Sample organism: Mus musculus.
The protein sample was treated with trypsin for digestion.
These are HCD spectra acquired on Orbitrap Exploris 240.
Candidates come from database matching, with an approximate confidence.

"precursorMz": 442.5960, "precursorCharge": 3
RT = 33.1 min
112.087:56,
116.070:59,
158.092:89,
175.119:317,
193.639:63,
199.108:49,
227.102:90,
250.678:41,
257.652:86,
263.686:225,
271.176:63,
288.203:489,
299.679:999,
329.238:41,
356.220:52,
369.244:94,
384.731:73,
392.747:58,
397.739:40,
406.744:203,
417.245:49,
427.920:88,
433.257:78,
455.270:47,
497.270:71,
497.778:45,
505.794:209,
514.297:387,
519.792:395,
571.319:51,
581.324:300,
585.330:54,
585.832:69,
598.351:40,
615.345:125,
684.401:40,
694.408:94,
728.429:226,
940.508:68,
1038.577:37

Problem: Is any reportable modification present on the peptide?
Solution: Yes, namely a TMT 6/10/11-plex tag on the N-terminus.

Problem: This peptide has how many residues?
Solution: 9 residues in total.

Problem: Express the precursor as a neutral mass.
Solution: It comes to 1324.766 Da, via (m/z − 1.00728) × 3.

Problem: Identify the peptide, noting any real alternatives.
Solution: [TMT6plex]-RPDITPELR, 99%

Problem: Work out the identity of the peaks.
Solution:
112.087  immonium R-NH3
158.092  y1-NH3
175.119  y1
193.639  b1++
199.108  internal-TP
227.102  internal-PE
257.652  y4++
271.176  y2-NH3
288.203  y2
299.679  b3++
356.220  b4++
397.739  b5-H2O++
406.744  b5++
417.245  y3
455.270  b6++
497.270  y4-NH3
514.297  y4
519.792  b7++
581.324  b3-NH3
598.351  b3
615.345  y5
694.408  b4-NH3
728.429  y6
940.508  y8
1038.577  b7

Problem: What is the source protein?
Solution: Alpha-1-acid glycoprotein 2 (Orm2, P07361), residues 149 to 157 (shared; other genes: 1).

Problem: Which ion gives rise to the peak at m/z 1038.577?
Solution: m/z 1038.577, ion b7, the first 7 residues (RPDITPE), charge 1+.

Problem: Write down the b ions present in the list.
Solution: b1, b3, b4, b5, b6 and b7.

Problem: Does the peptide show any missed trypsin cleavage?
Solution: No, none.